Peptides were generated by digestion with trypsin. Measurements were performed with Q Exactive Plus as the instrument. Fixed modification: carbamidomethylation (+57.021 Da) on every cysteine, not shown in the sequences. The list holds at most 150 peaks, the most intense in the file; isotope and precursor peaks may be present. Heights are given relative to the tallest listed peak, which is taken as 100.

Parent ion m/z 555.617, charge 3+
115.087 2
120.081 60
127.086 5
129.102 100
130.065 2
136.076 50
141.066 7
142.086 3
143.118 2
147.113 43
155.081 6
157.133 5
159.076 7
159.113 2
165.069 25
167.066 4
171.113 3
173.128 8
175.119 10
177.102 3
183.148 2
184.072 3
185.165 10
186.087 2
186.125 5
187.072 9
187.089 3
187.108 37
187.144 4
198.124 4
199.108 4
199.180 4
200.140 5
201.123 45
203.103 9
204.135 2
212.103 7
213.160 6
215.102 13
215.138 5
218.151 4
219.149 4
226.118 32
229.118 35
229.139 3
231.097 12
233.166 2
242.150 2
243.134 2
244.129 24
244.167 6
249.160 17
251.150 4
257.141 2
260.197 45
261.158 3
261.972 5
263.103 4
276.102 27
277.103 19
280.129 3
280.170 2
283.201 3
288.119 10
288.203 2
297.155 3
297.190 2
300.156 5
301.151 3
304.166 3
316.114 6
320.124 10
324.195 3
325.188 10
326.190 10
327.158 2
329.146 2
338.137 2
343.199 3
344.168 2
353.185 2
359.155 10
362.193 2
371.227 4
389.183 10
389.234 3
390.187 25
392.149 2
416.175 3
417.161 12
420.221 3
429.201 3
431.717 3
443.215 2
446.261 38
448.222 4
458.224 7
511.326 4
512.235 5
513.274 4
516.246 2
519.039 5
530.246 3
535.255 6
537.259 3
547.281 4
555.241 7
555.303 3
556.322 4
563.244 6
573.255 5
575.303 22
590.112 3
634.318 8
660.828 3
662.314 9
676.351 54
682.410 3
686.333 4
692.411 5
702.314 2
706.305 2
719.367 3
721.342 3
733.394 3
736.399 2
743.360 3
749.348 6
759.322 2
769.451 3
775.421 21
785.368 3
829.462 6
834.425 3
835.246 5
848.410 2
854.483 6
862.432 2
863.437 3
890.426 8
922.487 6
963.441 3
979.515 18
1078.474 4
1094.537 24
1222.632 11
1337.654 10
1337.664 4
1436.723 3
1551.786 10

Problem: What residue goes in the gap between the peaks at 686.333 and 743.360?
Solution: The spacing of 57.027 matches glycine (G), whose residue mass is 57.021.

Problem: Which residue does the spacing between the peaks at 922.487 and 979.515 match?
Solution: A residue mass of 57.021, that of glycine (G), matches the observed gap of 57.028.

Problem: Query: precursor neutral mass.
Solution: Applying (m/z − 1.00728) × 3 yields 1663.829 Da.

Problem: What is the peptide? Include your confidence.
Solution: IDVDKDGFVTEGELK
Reliability: 0.99

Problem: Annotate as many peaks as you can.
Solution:
120.081	immonium F
129.102	y1-H2O
147.113	y1
201.123	a2
229.118	b2
260.197	y2
288.119	int. TEG
300.156	int. GEL
301.151	int. KDG
304.166	int. GFV
316.114	int. EGE
320.124	int. DGF
343.199	int. VDK
359.155	int. DKD
371.227	y3-H2O
416.175	int. DKDG
417.161	int. TEGE
429.201	int. EGEL
443.215	b4
446.261	y4
448.222	int. KDGF
458.224	int. DVDK
537.259	b10-NH3^2
575.303	y5
676.351	y6
686.333	b6
743.360	b7
775.421	y7
862.432	a8
890.426	b8
922.487	y8
979.515	y9
1094.537	y10
1222.632	y11
1337.654	y12
1436.723	y13

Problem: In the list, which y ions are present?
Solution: y1, y2, y4, y5, y6, y7, y8, y9, y10, y11, y12 and y13.

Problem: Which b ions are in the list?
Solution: b2, b4, b6, b7 and b8.